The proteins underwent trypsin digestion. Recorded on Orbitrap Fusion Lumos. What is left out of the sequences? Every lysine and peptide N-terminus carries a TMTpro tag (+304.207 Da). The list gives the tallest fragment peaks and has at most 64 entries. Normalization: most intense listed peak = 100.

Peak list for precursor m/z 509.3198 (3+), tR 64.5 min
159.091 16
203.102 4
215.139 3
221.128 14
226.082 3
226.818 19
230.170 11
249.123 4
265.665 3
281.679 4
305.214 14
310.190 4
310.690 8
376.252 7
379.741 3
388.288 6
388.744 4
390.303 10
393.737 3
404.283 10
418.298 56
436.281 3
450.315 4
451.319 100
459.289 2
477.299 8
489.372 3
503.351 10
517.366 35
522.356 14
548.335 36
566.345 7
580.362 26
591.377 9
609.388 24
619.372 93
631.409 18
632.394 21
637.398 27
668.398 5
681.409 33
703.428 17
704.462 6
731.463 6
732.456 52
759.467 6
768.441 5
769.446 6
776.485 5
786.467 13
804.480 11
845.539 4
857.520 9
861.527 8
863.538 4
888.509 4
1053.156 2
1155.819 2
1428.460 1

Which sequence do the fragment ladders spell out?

At charge 3+, a precursor m/z of 509.3198 gives a neutral mass of 1524.938 Da.

y-ion ladder, read starting at the C-terminus, from H2O plus a proton (19.018):
y1 451.319: +432.301 = K(+304.21)
y2 580.362: +129.043 = E
y3 681.409: +101.047 = T
Gap from the last y ion to MH+: 844.54 = an open gap

Series: b; read from: N-terminus; start: a proton (1.007):
b1 376.252: +375.245 = A with the terminal +304.21
b2 477.299: +101.047 = T
b3 548.335: +71.036 = A
b4 619.372: +71.037 = A
b5 732.456: +113.084 = L/I
b6 845.539: +113.083 = L/I
MH+ less water exceeds the last b ion by 662.40, corresponding to an open gap

Assigned peptide ATAALLTEK, theoretical mass 1524.937 Da. The mass differences alone cannot distinguish L from I.

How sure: high, 90%
Alternative assignments: ATAALITEK (very low, 5%)
Assigned peaks (top candidate): 451.319 [y(1) +K], 580.362 [y(2) +E], 681.409 [y(3) +T], 376.252 [b(1) +A], 477.299 [b(2) +T], 548.335 [b(3) +A], 619.372 [b(4) +A], 732.456 [b(5) +L], 845.539 [b(6) +L], 281.679 [y(2)-18^2], 776.485 [y(4)-18], 388.744 [y(4)-18^2], 459.289 [b(2)-18], 591.377 [a(4)], 704.462 [a(5)], 215.139 [internal LT], 305.214 [tag ion]